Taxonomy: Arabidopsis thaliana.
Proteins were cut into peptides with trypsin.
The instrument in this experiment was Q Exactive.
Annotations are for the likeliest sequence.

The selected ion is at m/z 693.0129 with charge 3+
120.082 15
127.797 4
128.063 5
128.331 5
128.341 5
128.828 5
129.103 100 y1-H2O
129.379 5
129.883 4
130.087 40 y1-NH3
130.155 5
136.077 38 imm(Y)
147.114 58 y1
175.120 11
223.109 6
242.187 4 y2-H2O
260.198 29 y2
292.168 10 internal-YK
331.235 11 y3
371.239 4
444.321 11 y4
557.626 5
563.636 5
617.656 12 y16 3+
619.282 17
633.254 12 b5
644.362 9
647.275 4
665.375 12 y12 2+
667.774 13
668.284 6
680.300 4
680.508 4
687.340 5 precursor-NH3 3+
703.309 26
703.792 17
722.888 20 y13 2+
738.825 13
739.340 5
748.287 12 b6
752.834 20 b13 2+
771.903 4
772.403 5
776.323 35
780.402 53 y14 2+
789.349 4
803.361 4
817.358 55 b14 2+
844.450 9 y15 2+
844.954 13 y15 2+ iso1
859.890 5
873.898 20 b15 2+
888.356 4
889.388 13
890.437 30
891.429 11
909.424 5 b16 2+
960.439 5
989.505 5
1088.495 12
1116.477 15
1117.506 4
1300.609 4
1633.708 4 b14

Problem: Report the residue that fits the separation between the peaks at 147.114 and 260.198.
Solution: Here the gap is 113.084, a match for leucine or isoleucine (L/I) with its residue mass of 113.084.

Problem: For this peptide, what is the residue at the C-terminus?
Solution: K (lysine).

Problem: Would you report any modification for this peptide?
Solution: Yep: cyclisation to pyroglutamate on the N-terminus.

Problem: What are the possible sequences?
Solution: (-17.03)-QDYKDDATREEAVELALK
Probability correct: 99%